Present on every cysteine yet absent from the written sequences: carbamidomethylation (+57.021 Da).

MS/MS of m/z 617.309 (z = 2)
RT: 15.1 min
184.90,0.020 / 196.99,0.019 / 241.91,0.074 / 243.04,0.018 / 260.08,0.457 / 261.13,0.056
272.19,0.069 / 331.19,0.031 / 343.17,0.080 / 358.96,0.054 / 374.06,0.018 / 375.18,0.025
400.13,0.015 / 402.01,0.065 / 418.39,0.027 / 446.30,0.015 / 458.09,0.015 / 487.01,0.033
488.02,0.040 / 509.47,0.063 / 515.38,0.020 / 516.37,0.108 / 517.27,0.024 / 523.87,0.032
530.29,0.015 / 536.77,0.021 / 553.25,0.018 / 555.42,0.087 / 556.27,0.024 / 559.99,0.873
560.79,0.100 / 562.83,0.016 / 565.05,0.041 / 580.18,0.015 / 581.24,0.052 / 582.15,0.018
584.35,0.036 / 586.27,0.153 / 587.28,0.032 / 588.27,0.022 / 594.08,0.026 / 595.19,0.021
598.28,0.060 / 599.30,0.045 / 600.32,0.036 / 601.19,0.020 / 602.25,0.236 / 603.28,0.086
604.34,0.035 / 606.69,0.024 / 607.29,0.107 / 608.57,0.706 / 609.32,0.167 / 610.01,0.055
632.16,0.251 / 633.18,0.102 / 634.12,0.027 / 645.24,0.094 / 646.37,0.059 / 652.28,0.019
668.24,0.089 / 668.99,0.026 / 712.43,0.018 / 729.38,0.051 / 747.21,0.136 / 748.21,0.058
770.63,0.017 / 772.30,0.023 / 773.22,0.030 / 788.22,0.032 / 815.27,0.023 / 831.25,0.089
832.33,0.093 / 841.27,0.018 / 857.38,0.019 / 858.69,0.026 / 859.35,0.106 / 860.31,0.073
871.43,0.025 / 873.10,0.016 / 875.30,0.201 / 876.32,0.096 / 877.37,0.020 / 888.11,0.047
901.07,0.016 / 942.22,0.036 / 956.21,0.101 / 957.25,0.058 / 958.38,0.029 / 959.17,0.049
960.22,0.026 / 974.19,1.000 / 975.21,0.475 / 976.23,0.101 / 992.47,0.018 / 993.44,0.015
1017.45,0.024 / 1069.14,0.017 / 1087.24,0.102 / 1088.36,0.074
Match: DSGVKDWADLK
How sure: confident
Calculated mass: 1232.6037 Da; Intensity explained: 58%; Bonds covered: 9 of 10; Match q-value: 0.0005
Ion assignments:
y2: 260.08
y3: 375.18
y5: 632.16
y6: 747.21
y7: 875.30
y9++: 516.37
y10++: 559.99
b4: 358.96
b5: 487.01
b6: 602.25
b7: 788.22
b8: 859.35
b10: 1087.24
b9-H2O: 956.21
a8: 831.25
y8 or b9: 974.19
parent-H2O++: 608.57
b6 13C: 603.28
y5 13C: 633.18
y6 13C: 748.21
b8 13C: 860.31
y7 13C: 876.32
b10 13C: 1088.36

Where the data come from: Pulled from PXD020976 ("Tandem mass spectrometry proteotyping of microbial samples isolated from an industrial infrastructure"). Proteolysis was carried out with trypsin. Acquisition was done on LTQ Orbitrap. Expect fragment mass errors of up to 0.5 m/z.